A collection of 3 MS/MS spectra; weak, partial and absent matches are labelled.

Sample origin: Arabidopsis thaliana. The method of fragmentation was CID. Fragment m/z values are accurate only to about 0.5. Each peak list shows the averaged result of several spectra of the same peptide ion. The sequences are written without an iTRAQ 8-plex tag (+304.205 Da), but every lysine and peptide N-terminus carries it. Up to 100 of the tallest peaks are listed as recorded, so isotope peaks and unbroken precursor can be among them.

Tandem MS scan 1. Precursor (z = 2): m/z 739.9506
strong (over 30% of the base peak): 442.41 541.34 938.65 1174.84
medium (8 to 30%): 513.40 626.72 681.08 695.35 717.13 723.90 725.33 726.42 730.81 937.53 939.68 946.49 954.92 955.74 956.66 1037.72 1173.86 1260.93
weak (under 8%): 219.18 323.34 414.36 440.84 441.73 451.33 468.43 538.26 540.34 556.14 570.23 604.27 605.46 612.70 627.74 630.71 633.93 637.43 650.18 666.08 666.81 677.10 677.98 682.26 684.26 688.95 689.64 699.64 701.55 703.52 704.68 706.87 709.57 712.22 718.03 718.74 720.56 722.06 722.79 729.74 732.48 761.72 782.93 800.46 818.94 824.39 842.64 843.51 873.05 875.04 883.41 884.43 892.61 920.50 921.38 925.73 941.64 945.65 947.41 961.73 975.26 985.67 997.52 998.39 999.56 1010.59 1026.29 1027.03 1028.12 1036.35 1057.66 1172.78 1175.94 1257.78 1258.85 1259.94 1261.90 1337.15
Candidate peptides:
- HVPGFVSK, 0.98
Backbone bonds with an ion: 6 of 7; Residues the ladder does not order: P3-G4
What each peak is: 451.33 (y1 +K), 538.26 (y2 +S), 637.43 (y3 +V), 938.65 (y6 +PGF), 1037.72 (y7 +V), 442.41 (b1 +H), 541.34 (b2 +V), 695.35 (b4 +PG), 842.64 (b5 +F), 941.64 (b6 +V), 920.50 (y6-H2O), 1010.59 (b7-H2O), 414.36 (a1), 513.40 (a2), 730.81 (p-H2O(2+)), 921.38 (y6-H2O isotope), 939.68 (y6 isotope)

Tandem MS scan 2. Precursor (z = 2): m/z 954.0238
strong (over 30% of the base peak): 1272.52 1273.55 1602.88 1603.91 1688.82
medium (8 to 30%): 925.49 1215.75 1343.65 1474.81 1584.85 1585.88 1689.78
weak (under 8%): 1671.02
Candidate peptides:
- EQMSYTIDALK, 0.60
What each peak is: 1272.52 (b8), 1343.65 (b9 +A), 925.49 (b5-H2O), 1273.55 (b8 isotope)

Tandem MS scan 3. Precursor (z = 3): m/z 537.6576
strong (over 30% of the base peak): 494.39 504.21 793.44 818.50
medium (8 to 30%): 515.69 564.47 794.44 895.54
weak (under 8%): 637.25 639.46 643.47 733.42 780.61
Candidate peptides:
- VLGMIPGMGK, 0.60
What each peak is: 639.46 (y3 +MGK), 793.44 (y5 +PG), 818.50 (b5), 794.44 (y5 isotope)